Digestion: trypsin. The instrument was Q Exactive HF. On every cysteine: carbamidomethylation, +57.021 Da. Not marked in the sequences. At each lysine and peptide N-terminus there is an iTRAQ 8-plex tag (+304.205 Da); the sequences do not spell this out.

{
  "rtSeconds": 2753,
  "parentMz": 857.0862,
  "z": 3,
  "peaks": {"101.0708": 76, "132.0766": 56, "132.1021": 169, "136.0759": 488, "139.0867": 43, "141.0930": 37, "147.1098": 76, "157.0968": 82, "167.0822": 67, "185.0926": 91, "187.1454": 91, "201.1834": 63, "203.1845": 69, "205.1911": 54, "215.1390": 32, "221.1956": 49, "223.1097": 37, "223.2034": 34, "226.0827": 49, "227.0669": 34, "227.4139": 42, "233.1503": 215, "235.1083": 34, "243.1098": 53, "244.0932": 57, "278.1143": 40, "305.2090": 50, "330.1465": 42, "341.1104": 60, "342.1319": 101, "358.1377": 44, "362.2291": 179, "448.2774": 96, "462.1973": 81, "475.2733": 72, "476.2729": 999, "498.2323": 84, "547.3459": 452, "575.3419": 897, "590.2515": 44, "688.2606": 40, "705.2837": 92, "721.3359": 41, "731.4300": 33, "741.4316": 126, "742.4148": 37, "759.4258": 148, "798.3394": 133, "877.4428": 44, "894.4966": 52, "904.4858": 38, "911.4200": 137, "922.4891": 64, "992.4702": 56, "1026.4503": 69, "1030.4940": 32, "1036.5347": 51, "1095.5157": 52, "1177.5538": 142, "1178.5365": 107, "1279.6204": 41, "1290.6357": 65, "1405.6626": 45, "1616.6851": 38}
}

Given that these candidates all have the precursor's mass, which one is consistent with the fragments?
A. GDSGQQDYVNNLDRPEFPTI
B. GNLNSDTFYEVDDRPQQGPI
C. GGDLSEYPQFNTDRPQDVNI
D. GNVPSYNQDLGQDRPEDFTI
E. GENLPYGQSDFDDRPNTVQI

D, peptide GNVPSYNQDLGQDRPEDFTI. How many b and y ions does each candidate match? 5 for A, 3 for B, 2 for C, 16 for D and 2 for E.

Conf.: firm, 99%
Annotation: immonium Q (101.0708) | y1 (132.1021) | immonium Y (136.0759) | internal PS-CO (157.0968) | internal PS-H2O (167.0822) | internal PS (185.0926) | y2-H2O (215.1390) | y2 (233.1503) | internal NQ (243.1098) | internal QD (244.0932) | internal YN (278.1143) | internal PED (342.1319) | internal NQD (358.1377) | b1 (362.2291) | a2 (448.2774) | internal PSYN (462.1973) | b2 (476.2729) | internal DRPE (498.2323) | a3 (547.3459) | b3 (575.3419) | internal PSYNQ (590.2515) | internal PSYNQD (705.2837) | y6 (721.3359) | a5 (731.4300) | b5-H2O (741.4316) | b5-NH3 (742.4148) | b5 (759.4258) | y7 (877.4428) | a6 (894.4966) | b6-H2O (904.4858) | b6 (922.4891) | y8 (992.4702) | b7 (1036.5347) | b17(2+) (1095.5157) | y10 (1177.5538) | b9 (1279.6204) | y11 (1290.6357) | y12 (1405.6626)